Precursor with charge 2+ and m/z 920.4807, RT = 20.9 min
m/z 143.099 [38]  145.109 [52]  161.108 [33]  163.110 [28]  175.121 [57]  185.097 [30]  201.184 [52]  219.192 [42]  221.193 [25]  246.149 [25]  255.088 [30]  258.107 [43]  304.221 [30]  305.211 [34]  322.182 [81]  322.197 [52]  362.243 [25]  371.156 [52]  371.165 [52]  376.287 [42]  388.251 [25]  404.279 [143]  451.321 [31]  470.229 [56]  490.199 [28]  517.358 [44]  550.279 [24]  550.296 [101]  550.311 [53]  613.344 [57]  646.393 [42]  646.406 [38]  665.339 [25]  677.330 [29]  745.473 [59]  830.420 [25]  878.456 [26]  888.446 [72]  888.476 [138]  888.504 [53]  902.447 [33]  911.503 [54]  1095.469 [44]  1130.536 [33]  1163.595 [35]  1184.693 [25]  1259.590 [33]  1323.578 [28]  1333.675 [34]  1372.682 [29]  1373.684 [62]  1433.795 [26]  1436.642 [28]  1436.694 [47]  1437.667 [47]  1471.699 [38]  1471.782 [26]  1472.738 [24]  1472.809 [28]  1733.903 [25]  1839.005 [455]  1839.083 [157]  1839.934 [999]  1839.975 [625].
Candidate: [iTRAQ8plex]-VLEVSSEDAVNM[Oxidation]AR [0.90]
Mods: an iTRAQ 8-plex tag on the N-terminus and oxidation on M12
Chemical formula: C69[13C]7H130N21[15N]O28S
Precursor mass error: +6.4 ppm
Share of listed intensity explained: 38%
Measured neutral mass: 1838.947 Da
Order not shown by the fragments: S5-D8, A9-A13
Labelled peaks: 175.121 y1, 305.211 whole tag, 376.287 a1, 404.279 b1, 490.199 y4-NH3, 517.358 b2, 613.344 y6-CH4SO, 646.406 b3, 677.330 y6, 745.473 b4, 888.476 precursor-CH4SO++, 1095.469 y10, 1130.536 y11-CH4SO, 1163.595 b8, 1323.578 y12, 1436.694 y13, 1839.934 precursor

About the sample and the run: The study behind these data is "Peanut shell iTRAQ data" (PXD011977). The sample under study is from Arachis hypogaea. The sample: run type: fraction series; material: shell; extract: high-pH reversed-phase peptide fraction; itraq channels: mixed treatment conditions. Peptides were generated by digestion with trypsin. Spectra from TripleTOF 5600.